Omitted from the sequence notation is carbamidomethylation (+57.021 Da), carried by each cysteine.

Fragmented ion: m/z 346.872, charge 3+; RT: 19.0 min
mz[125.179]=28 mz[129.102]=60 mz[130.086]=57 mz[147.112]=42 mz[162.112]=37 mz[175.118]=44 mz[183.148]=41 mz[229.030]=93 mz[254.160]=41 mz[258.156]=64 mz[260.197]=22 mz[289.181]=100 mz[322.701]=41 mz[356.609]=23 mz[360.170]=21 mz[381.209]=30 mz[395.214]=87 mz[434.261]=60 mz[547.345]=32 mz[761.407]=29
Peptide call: TRHPISSLK
Reliability: 0.99
Modifications: none; Molecular formula: C45H79N15O13; Intensity explained: 55%; Bonds covered: 6 of 8; From protein: Prickle-like protein 2 (PRICKLE2, Q7Z3G6); Location: 520-528; Protein's organism: Homo sapiens; Observed mass: 1037.594 Da; Residues the ladder does not order: T1-R2
Explained peaks: y1-H2O+ at 129.10; y1-NH3+ at 130.09; y1+ at 147.11; b2+ at 258.16; y2+ at 260.20; y6++ at 322.70; b7-H2O++ at 381.21; b3+ at 395.21; y4+ at 434.26; y5+ at 547.35; b7-H2O+ at 761.41

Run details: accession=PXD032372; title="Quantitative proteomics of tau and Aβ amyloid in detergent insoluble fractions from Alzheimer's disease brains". Sample origin: Homo sapiens. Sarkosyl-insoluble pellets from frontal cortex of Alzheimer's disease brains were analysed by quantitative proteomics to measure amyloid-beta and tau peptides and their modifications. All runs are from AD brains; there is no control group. The sample: material: frontal cortex; clinical group: Alzheimer's disease. Enzymatic digestion was performed using trypsin. Instrument and fragmentation method: Orbitrap Eclipse, HCD.